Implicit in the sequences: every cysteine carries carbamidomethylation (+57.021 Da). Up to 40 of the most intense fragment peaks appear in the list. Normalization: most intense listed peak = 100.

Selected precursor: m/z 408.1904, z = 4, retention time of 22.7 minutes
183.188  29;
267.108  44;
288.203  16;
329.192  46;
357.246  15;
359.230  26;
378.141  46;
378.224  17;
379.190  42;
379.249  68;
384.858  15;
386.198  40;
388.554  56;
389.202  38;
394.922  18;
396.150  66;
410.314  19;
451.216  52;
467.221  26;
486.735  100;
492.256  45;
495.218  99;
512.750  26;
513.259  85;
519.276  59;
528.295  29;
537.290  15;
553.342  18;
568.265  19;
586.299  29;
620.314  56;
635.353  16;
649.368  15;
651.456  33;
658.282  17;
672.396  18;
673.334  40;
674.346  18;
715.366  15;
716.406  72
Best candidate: HEEVYAGSHQYPGR, probability 0.99
Mods: none; Error: -0.4 ppm; Bond coverage: 9 of 13; Protein: Golgi resident protein GCP60 (ACBD3, Q9H3P7); Location: 488-501; Measured neutral mass: 1628.732 Da; Stretches of unproven order: H1-E2, G7-S8, P12-R14
Assignments:
183.188  29 ?;
267.108  44 b_2;
288.203  16 ?;
329.192  46 y_3;
357.246  15 ?;
359.230  26 ?;
378.141  46 b_3-H2O;
378.224  17 ?;
379.190  42 y_6(2+);
379.249  68 ?;
384.858  15 ?;
386.198  40 ?;
388.554  56 ?;
389.202  38 ?;
394.922  18 ?;
396.150  66 b_3;
410.314  19 ?;
451.216  52 y_8(2+);
467.221  26 a_4;
486.735  100 y_9(2+);
492.256  45 y_4;
495.218  99 b_4;
512.750  26 ?;
513.259  85 ?;
519.276  59 ?;
528.295  29 ?;
537.290  15 ?;
553.342  18 ?;
568.265  19 y_10(2+);
586.299  29 ?;
620.314  56 y_5;
635.353  16 ?;
649.368  15 ?;
651.456  33 ?;
658.282  17 b_5;
672.396  18 ?;
673.334  40 ?;
674.346  18 ?;
715.366  15 ?;
716.406  72 ?

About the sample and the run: This sample is of Homo sapiens origin. Fragmentation = HCD.